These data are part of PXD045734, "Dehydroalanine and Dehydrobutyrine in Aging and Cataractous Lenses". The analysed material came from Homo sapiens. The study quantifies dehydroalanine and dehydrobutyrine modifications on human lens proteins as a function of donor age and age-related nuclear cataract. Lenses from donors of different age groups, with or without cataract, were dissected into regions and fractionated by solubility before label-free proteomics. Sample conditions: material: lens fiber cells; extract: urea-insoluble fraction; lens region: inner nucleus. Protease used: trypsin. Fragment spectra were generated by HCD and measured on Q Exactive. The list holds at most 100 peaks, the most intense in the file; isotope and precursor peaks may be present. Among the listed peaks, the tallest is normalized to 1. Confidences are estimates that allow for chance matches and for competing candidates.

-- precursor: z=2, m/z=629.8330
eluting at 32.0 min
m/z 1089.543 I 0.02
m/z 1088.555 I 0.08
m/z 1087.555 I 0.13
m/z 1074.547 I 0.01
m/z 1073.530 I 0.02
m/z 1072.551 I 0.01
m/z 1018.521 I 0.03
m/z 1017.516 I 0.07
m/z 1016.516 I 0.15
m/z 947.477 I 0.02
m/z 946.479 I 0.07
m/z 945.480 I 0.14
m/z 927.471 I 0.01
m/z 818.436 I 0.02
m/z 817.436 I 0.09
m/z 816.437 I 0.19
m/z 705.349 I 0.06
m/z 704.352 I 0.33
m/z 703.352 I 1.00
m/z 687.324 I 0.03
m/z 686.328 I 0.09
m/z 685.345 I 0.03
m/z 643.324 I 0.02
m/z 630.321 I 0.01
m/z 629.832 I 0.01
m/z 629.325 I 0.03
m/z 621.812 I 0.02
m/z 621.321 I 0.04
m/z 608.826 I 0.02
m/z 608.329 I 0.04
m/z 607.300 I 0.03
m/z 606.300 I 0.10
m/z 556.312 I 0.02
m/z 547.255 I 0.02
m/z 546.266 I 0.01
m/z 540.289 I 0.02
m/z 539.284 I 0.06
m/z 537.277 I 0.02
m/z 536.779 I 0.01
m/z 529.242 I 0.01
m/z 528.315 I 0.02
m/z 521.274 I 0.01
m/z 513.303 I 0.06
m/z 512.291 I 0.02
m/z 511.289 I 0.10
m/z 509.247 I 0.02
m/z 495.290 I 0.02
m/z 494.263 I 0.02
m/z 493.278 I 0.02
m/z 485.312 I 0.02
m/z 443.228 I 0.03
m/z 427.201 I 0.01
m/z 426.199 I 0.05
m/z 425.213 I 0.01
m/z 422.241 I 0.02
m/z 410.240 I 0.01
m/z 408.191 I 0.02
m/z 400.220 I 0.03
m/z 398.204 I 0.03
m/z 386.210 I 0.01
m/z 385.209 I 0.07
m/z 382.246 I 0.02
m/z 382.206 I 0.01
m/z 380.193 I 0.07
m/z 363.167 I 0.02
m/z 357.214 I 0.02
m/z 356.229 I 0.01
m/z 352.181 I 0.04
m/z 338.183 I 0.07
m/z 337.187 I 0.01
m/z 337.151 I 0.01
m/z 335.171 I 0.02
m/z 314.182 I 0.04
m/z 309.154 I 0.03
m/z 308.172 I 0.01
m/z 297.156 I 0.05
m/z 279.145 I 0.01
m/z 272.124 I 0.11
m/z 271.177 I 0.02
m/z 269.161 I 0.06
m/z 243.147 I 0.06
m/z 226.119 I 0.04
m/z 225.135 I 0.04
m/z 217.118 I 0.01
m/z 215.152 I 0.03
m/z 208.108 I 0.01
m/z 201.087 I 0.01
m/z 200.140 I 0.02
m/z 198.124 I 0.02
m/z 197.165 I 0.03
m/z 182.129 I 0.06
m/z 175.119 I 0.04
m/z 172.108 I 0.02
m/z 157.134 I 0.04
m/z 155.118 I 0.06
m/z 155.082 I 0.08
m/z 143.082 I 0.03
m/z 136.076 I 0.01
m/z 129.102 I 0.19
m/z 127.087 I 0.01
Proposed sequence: AIEARH(ox)ASLM(ox)K
Conf.: outside chance
Observed mass: 1257.651 Da
Peak identities:
y1-H2O 129.102
a2 157.134
a4 357.214
b4 385.209
b4 isotope 386.210
y4 494.263
precursor-NH3++ 621.321
precursor++ 629.832
y8-H2O 927.471
y8 945.480
y8 isotope 946.479
y8 2nd isotope 947.477
y9 1074.547